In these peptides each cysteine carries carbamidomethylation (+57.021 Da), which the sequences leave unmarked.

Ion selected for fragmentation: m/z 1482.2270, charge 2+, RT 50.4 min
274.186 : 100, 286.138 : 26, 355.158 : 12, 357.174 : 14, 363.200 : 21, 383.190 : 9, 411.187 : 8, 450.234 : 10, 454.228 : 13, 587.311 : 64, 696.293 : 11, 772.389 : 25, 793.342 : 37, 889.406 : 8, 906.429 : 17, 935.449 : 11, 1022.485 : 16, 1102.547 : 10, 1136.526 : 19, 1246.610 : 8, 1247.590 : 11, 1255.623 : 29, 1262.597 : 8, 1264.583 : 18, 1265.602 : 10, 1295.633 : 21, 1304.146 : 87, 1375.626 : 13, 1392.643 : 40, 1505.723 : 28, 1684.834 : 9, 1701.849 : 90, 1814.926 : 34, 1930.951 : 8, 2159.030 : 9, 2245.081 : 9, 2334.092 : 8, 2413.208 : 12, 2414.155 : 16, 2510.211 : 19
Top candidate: AVDAPPPASNNDLPVIQQNSYGQPTDVR
Chance of being right: 0.99
Mods: none
Molecular formula: C127H199N37O45
Bonds covered: 15 of 27
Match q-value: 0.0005
Organism: Phaeodactylum tricornutum
Precursor neutral mass: 2962.439 Da
Cleavage: one end was not made by the enzyme
Order not shown by the fragments: A1-D3, P6-A8, S9-D12, P14-V15, G22-Q23, P24-D26, V27-R28
Peak annotations: [(274.186, "y2"), (587.311, "y5"), (772.389, "y7"), (935.449, "y8"), (1022.485, "y9"), (1136.526, "y10"), (1264.583, "y11"), (1392.643, "y12"), (1505.723, "y13"), (1701.849, "y15"), (1814.926, "y16"), (2245.081, "y20"), (2510.211, "y23"), (1304.146, "y24^2"), (286.138, "b3"), (357.174, "b4"), (454.228, "b5"), (1262.597, "b13"), (1375.626, "y12-NH3"), (1684.834, "y15-NH3"), (1246.610, "y23-H2O^2"), (1295.633, "y24-NH3^2"), (363.200, "internal APPP"), (383.190, "internal VDAP"), (450.234, "internal PPPAS")]

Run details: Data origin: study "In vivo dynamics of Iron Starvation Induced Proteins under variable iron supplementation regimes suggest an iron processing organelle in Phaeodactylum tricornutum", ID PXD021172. The sample under study is from Phaeodactylum tricornutum. Experimental condition: material: cells. Enzyme used for proteolysis: trypsin. The instrument in this experiment was Q Exactive Plus.